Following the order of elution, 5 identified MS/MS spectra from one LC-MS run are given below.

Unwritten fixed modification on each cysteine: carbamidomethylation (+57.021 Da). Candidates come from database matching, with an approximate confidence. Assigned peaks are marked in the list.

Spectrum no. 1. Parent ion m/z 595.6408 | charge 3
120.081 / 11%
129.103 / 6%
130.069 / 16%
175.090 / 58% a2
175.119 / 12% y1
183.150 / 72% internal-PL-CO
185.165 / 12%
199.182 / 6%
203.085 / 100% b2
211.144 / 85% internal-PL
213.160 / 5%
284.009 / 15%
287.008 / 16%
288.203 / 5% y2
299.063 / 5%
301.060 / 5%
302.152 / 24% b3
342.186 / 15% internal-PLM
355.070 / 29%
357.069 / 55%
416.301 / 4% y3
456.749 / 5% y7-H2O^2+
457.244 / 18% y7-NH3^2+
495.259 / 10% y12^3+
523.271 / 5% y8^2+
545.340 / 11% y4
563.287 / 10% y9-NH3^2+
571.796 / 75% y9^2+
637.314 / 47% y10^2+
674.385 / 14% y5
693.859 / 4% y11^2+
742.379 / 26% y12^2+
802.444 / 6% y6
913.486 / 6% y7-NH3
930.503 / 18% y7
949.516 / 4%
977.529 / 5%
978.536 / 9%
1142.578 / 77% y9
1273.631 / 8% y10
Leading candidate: MAVPLMPDQQEEKLR
Reliability: 99%
Monoisotopic mass: 1783.8961 Da; Share of listed intensity explained: 78%; Backbone bonds with an ion: 13 of 14; Neutral mass: 1783.901 Da; Order not fixed by the main ion series: M1-A2

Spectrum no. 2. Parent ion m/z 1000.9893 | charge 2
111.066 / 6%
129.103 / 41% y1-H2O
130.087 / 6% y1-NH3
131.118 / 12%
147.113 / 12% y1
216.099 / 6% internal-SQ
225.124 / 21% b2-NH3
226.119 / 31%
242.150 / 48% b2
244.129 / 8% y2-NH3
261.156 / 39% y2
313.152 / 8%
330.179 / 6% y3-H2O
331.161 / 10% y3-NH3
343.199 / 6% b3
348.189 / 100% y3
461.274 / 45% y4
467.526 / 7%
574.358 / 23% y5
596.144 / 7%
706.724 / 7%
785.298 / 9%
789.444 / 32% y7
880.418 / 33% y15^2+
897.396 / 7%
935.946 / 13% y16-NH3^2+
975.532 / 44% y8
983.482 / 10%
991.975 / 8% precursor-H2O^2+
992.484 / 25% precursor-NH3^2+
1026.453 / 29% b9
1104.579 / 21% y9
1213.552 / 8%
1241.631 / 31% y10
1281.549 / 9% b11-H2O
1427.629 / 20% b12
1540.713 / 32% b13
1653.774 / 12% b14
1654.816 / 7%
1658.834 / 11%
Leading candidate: LQTSDSQHEWSQLLSNK
Reliability: 99%
Monoisotopic mass: 1999.9599 Da; Share of listed intensity explained: 84%; Backbone bonds with an ion: 11 of 16; Neutral mass: 1999.964 Da; Order not fixed by the main ion series: L1-Q2, S4-Q7, S11-Q12

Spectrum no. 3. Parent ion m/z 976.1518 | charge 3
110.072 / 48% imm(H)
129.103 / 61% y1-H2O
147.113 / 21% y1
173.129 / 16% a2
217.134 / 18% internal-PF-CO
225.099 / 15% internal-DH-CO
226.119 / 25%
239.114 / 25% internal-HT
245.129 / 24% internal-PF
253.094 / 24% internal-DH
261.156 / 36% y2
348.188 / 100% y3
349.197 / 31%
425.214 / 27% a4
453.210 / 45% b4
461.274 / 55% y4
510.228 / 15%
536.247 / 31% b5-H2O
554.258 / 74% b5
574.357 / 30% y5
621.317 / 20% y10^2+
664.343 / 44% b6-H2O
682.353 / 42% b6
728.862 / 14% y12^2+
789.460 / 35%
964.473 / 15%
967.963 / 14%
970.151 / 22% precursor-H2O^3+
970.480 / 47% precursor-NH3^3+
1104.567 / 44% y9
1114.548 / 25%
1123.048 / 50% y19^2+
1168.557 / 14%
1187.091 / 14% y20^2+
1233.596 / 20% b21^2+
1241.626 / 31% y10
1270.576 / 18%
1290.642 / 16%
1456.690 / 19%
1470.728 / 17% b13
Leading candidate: SLDHTKPFLQTSDSQHEWSQLLSNK
Reliability: 99%
Monoisotopic mass: 2925.4257 Da; Share of listed intensity explained: 82%; Backbone bonds with an ion: 11 of 24; Neutral mass: 2925.434 Da; Order not fixed by the main ion series: S1-H4, P7-D13, S14-Q15, E17-Q20

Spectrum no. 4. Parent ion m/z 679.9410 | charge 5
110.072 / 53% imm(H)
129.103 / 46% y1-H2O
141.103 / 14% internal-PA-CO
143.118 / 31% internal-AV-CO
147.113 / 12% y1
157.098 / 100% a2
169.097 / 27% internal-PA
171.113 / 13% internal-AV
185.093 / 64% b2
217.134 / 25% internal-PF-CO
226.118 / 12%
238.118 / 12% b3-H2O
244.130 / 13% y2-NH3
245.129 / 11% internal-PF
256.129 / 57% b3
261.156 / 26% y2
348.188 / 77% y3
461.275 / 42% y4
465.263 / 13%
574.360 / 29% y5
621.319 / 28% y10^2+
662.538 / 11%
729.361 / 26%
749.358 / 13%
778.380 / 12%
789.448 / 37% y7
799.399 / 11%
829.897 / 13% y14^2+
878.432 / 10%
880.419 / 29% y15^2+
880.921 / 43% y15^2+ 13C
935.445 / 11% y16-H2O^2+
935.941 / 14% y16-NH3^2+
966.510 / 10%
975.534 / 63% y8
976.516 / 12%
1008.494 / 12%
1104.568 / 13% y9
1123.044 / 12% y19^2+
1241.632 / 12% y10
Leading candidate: SPAVNSLDHTKPFLQTSDSQHEWSQLLSNK as its M+1 isotope
Reliability: 90%
Monoisotopic mass: 3393.6589 Da; Share of listed intensity explained: 87%; Backbone bonds with an ion: 14 of 29; Neutral mass: 3394.669 Da (M+1 peak); Order not fixed by the main ion series: S1-P2, V4-K11, P12-Q15, S17-Q20, S24-Q25

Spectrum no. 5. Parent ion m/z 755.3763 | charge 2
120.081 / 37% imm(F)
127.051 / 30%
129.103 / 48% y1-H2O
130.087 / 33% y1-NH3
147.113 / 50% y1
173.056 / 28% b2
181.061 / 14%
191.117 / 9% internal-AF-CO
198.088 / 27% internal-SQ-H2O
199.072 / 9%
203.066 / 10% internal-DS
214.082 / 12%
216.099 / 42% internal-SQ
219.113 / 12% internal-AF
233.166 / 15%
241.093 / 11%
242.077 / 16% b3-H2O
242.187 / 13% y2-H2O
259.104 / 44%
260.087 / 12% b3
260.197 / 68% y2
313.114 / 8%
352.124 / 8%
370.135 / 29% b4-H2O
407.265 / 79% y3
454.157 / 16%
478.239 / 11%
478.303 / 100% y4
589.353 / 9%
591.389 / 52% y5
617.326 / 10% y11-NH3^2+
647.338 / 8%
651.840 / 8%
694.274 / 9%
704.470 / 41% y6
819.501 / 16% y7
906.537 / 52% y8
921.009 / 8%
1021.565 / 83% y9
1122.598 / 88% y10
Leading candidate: GDSQTDSDIIAFIK
Reliability: 99%
Monoisotopic mass: 1508.7359 Da; Share of listed intensity explained: 81%; Backbone bonds with an ion: 12 of 13; Neutral mass: 1508.738 Da; Order not fixed by the main ion series: G1-D2

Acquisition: Organism: Homo sapiens. Spectra were acquired by HCD fragmentation.